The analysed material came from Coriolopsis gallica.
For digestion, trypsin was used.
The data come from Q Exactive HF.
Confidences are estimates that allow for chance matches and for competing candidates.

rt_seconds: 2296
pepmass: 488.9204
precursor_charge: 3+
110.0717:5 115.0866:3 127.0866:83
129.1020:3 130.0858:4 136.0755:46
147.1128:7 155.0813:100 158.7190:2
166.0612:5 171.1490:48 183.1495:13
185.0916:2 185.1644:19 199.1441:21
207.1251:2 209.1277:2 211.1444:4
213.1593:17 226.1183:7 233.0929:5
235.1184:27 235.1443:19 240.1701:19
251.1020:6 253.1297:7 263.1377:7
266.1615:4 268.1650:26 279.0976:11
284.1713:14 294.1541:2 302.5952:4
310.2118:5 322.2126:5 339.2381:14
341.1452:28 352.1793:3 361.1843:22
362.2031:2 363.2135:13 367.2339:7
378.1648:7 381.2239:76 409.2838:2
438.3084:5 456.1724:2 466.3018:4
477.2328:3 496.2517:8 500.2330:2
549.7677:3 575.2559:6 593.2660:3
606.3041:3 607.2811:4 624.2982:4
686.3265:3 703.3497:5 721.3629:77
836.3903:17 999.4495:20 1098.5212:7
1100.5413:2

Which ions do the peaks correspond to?
y(1) 147.1128; y(2) 284.1713; y(3) 381.2239; y(4) 496.2517; y(6) 721.3629; y(6) 2+ 361.1843; y(7) 836.3903; y(8) 999.4495; y(8) 2+ 500.2330; y(9) 1098.5212; y(9) 2+ 549.7677; b(2) 155.0813; b(3) 268.1650; b(4) 367.2339; b(5) 466.3018; y(1)-H2O 129.1020; y(1)-NH3 130.0858; y(2)-H2O 266.1615; y(3)-H2O 363.2135; y(5)-H2O 606.3041; y(5)-NH3 607.2811; y(6)-H2O 703.3497; y(6)-H2O 2+ 352.1793; a(2) 127.0866; a(3) 240.1701; a(4) 339.2381; a(5) 438.3084; int(VV-CO) 171.1490; int(PI-CO) 183.1495; int(IV-CO) 185.1644; int(VV) 199.1441; int(PH-CO) 207.1251; int(PI) 211.1444; int(IV) 213.1593; int(PQ) 226.1183; int(PH) 235.1184; int(VY-CO) 235.1443; int(YD-CO) 251.1020; int(VY) 263.1377; int(YD) 279.0976; int(PIV) 310.2118; int(DPQ) 341.1452; int(VVY) 362.2031; int(VYD) 378.1648; int(PIVV) 409.2838; int(DPQD) 456.1724; int(VVYD) 477.2328; int(PQDPH) 575.2559; imm(H) 110.0717; imm(Y) 136.0755

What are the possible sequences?
1. GPIVVYDPQDPHK, 0.99

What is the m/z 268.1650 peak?
Peak at m/z 268.1650, assigned b(3): the first 3 residues (GPI), charge 1+.

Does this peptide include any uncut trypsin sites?
None present.